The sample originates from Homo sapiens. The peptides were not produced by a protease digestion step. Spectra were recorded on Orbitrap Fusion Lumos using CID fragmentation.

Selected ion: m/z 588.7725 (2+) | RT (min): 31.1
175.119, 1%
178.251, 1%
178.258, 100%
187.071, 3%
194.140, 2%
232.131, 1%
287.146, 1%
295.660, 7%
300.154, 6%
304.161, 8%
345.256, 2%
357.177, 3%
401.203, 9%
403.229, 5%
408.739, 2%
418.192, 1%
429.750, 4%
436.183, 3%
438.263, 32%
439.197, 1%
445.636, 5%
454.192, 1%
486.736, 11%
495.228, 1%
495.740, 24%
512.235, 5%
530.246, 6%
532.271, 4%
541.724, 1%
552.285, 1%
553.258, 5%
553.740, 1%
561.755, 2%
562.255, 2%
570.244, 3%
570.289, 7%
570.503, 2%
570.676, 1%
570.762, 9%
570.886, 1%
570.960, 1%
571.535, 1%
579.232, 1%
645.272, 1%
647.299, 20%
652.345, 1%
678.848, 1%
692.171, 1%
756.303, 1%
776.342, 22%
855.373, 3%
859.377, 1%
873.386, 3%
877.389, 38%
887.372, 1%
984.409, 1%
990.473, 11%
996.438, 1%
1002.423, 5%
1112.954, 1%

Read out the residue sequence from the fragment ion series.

For the precursor at m/z 588.7725 in charge state 2+, the neutral mass is 1175.530 Da.

y series read C-terminus first; origin at water plus a proton (19.018):
y1 175.119: +156.101 = R
y2 304.161: +129.042 = E
y3 403.229: +99.068 = V
y4 532.271: +129.042 = E
y5 647.299: +115.028 = D
y6 776.342: +129.043 = E
y7 877.389: +101.047 = T
y8 990.473: +113.084 = L/I
How far from the last y ion to MH+? 186.06 = a gap (could be W, or A + D, or E + G, in either order)

The b series is read from the N-terminus and starts from a proton (1.007):
b ion 187.071: +186.064 = a gap (could be W, or A + D, or E + G, in either order)
b ion 300.154: +113.083 = L/I
b ion 401.203: +101.049 = T
b ion 530.246: +129.043 = E
b ion 645.272: +115.026 = D
b ion 873.386: +228.114 = a gap (could be D + L/I, or E + V, in either order)
b ion 1002.423: +129.037 = E
From the final b ion to the full peptide (MH+, water subtracted): 156.10 = R

That gives (186.064 Da)LTEDEVER; these steps do not settle the rest. L stands for leucine or isoleucine, which have the same mass.

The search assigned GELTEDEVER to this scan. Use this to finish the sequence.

- GE: calculated 186.064, observed 186.064
Peptide mass: 1175.531 Da (calculated).

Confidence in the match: high
Peaks accounted for:
y1+ 175.119
b2+ 187.071
b3+ 300.154
y2+ 304.161
b4+ 401.203
y3+ 403.229
y7++ 439.197
y8-H2O++ 486.736
y8++ 495.740
b5-H2O+ 512.235
b5+ 530.246
y4+ 532.271
b6+ 645.272
y5+ 647.299
b7-H2O+ 756.303
y6+ 776.342
b8-H2O+ 855.373
y7-H2O+ 859.377
b8+ 873.386
y7+ 877.389
b9-H2O+ 984.409
y8+ 990.473
b9+ 1002.423